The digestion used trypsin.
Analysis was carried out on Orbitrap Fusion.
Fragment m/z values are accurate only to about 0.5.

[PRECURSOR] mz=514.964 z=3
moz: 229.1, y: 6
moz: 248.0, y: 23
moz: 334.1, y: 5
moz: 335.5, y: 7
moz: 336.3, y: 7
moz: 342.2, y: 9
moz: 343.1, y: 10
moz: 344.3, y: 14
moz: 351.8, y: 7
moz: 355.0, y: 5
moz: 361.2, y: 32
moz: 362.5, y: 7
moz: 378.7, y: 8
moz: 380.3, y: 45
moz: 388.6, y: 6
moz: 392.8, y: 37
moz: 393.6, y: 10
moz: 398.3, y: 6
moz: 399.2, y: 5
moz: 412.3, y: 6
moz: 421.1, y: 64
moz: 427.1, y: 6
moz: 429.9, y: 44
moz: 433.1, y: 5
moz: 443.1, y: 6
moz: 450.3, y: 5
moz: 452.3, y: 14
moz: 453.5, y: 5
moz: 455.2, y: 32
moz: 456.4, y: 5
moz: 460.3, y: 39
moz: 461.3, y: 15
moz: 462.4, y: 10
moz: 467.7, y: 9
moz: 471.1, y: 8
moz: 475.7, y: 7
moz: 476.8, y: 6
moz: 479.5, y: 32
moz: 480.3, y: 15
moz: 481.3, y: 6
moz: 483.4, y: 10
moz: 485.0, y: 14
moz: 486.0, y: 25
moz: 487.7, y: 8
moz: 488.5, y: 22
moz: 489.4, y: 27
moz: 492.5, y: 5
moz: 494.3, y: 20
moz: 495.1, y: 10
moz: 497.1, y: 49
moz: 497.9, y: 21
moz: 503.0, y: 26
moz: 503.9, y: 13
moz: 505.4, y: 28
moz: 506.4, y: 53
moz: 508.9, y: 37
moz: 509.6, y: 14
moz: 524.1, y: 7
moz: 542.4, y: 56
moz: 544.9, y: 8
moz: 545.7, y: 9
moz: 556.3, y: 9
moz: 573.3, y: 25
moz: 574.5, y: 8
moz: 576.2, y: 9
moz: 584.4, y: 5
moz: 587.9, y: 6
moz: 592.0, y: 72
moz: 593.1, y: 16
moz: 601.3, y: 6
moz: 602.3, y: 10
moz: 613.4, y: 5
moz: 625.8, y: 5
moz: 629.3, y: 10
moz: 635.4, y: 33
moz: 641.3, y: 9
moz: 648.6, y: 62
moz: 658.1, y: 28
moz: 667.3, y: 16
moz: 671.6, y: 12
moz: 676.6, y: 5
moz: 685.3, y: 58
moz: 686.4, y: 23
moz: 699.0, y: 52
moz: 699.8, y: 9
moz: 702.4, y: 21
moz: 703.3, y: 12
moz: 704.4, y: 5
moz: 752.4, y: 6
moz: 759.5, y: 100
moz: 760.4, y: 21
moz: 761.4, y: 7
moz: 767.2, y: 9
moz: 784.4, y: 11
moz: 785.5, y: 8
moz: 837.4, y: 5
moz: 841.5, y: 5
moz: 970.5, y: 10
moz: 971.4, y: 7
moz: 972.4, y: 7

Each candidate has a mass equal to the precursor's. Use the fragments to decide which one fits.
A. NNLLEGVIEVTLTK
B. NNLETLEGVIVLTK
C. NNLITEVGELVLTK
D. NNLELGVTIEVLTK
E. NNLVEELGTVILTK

NNLITEVGELVLTK, option C. The b and y ions that match come to 12 for A, 15 for B, 21 for C, 14 for D and 10 for E.

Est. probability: 99%
Identified fragments:
248.0,y2
361.2,y3
460.3,y4
573.3,y5
702.4,y6
759.5,y7
380.3,y7²⁺
429.9,y8²⁺
494.3,y9²⁺
544.9,y10²⁺
601.3,y11²⁺
658.1,y12²⁺
229.1,b2
342.2,b3
455.2,b4
556.3,b5
685.3,b6
784.4,b7
392.8,b7²⁺
421.1,b8²⁺
542.4,b10²⁺
592.0,b11²⁺
648.6,b12²⁺
699.0,b13²⁺
667.3,b6-H2O
970.5,b9 or y9-NH3
508.9,parent-H2O³⁺
456.4,b4 M+1
461.3,y4 M+1
574.5,y5 M+1
686.4,b6 M+1
703.3,y6 M+1
760.4,y7 M+1